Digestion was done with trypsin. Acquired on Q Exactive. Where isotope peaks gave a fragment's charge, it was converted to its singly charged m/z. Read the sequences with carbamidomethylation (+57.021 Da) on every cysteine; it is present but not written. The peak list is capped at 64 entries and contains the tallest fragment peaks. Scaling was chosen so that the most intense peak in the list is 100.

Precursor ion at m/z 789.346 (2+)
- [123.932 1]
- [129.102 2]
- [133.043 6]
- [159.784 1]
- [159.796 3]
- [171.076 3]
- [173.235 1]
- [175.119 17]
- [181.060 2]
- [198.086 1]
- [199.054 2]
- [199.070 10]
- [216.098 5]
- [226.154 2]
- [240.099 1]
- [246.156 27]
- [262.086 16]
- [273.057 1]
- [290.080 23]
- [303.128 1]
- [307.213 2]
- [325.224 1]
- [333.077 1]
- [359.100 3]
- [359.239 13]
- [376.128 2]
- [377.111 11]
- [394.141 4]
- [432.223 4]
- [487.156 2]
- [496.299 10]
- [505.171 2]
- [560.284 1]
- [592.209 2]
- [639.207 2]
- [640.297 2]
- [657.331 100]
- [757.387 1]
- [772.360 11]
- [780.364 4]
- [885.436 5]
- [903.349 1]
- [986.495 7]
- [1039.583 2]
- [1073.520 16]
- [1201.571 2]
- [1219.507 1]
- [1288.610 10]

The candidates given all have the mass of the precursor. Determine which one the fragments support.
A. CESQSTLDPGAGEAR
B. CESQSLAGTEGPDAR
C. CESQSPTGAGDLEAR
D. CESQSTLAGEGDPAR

It is A, CESQSTLDPGAGEAR. b and y ions with a match: 15 for A, 10 for B, 10 for C and 12 for D.

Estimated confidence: 99%
Fragment matches: 133.043: a1; 175.119: y1; 198.086: int(SQ-H2O); 216.098: int(SQ); 246.156: y2; 262.086: a2; 290.080: b2; 303.128: int(SQS); 359.100: b3-H2O; 377.111: b3; 432.223: y4; 487.156: b4-H2O; 505.171: b4; 560.284: y6; 592.209: b5; 640.297: y7-NH3; 657.331: y7; 772.360: y8; 885.436: y9; 903.349: b8-H2O; 986.495: y10; 1073.520: y11; 1201.571: y12; 1288.610: y13